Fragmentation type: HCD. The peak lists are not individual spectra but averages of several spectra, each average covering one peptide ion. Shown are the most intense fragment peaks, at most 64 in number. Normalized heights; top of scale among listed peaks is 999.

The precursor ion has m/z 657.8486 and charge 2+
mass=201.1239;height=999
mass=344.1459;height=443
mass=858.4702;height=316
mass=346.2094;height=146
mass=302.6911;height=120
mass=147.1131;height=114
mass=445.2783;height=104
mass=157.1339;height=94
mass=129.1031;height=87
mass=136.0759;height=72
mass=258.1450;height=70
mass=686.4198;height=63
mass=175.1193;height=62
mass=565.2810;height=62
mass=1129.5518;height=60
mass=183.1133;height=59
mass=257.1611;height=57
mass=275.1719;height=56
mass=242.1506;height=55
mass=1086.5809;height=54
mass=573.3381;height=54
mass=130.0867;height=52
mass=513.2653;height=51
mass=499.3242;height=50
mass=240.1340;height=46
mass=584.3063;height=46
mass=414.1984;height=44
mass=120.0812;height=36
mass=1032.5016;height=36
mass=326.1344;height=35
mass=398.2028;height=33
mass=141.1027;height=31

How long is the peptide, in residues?
Number of residues: 12.

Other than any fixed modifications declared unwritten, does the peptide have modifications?
No, nothing to report.

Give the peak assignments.
| m/z | ion |
|---|---|
| 147.1131 | y1+ |
| 275.1719 | y2+ |
| 346.2094 | y3+ |
| 445.2783 | y4+ |
| 573.3381 | y5+ |
| 686.4198 | y6+ |
| 858.4702 | y8+ |
| 1086.5809 | y10+ |
| 344.1459 | b3+ |
| 129.1031 | y1-H2O+ |
| 130.0867 | y1-NH3+ |
| 257.1611 | y2-H2O+ |
| 258.1450 | y2-NH3+ |
| 326.1344 | b3-H2O+ |
| 201.1239 | a2+ |
| 242.1506 | internal LQ |
| 414.1984 | internal GDLQ |

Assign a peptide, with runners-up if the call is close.
DLDIGDLQVAQK
Est. probability: 99%

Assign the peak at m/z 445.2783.
What appears at m/z 445.2783 is y4+, namely the last 4 residues (VAQK), charge 1+.

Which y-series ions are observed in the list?
y1, y2, y3, y4, y5, y6, y8 and y10.

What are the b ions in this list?
b3.